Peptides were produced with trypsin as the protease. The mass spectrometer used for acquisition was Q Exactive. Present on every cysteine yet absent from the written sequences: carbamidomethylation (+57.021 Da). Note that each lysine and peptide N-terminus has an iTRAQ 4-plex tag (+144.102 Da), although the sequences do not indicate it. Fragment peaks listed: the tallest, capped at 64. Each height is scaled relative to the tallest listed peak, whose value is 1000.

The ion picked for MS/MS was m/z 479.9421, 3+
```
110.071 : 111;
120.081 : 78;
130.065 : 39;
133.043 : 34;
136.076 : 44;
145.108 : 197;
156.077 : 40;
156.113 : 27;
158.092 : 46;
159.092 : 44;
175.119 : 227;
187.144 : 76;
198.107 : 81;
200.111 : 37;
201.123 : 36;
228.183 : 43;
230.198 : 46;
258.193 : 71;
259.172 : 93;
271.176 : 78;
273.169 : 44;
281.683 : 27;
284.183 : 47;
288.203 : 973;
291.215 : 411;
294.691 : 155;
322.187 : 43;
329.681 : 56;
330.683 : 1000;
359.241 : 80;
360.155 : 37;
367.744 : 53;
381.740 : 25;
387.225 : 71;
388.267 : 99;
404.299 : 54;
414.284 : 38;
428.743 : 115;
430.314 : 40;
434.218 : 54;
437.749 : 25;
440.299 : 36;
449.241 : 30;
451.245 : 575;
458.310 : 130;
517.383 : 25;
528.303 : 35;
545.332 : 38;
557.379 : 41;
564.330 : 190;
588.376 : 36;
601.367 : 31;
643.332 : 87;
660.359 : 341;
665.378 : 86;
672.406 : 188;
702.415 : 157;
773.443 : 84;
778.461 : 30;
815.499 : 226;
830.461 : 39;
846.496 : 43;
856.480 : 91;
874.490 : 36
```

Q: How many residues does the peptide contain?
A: 9 residues in total.

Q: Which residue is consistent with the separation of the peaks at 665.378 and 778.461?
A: With a residue mass of 113.084, leucine or isoleucine (L/I) matches the gap of 113.083.

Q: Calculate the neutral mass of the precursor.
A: M = (m/z − 1.00728) × 3 = 1436.804 Da.

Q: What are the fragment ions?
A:
ion	m/z
Imm-F	120.081
Imm-C(cam)	133.043
whole tag	145.108
b3++	273.169
y1	291.215
b4++	330.683
int. PFD	360.155
b5++	387.225
b6-H2O++	428.743
y2-NH3	434.218
b6++	437.749
y2	451.245
b3-NH3	528.303
b3	545.332
y3	564.330
b4-NH3	643.332
b4	660.359
y4	665.378
b5	773.443
y5	778.461
a6	846.496
b6-H2O	856.480
b6	874.490

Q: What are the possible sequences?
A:
#1 RPFDLTLCK, 99%

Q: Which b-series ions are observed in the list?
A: b3, b4, b5 and b6.

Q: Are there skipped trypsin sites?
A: No, none.

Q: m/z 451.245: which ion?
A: Assignment for m/z 451.245: y2, i.e. the last 2 residues (CK), charge 1+.

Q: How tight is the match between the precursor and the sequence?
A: Calculated m/z: 479.9424; error: -0.6 ppm.